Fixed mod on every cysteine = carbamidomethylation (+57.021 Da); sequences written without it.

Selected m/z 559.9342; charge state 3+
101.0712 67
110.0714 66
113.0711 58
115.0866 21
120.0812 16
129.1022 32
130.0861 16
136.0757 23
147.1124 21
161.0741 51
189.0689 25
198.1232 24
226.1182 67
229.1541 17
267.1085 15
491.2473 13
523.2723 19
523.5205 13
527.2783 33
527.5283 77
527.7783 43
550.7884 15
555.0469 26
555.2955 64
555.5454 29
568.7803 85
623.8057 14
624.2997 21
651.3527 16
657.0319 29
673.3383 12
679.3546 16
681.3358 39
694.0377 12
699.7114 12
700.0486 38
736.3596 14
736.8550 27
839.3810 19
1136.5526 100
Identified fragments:
- y10, 1136.5526
- y10^2+, 568.7803
- Q immonium, 101.0712
- a2, 161.0741
- y12^2+, 681.3358
- y1-H2O, 129.1022
- y13-NH3^2+, 736.8550
- b2, 189.0689
- y1, 147.1124
- y11-NH3^2+, 624.2997
- y7, 839.3810
- y6, 679.3546
- y1-NH3, 130.0861
- y13-H2O^2+, 736.3596
- y11-H2O^2+, 623.8057
Interpretation: GMQPQPSLCSSAMRK - good
PTMs: only the fixed ones | Formula: C67H116N22O22S3 | Mass error: +0.7 ppm | Bond coverage: 6 of 14 | Species: Homo sapiens | Termini: one end was not made by the enzyme

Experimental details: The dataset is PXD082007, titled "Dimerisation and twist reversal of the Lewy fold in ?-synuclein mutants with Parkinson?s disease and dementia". The sample was obtained from Homo sapiens. Experimental condition: material: brain; extract: sarkosyl-insoluble fraction; method: label-free LC-MS/MS, Q Exactive Plus. Peptides were produced with trypsin as the protease. Fragmentation by HCD.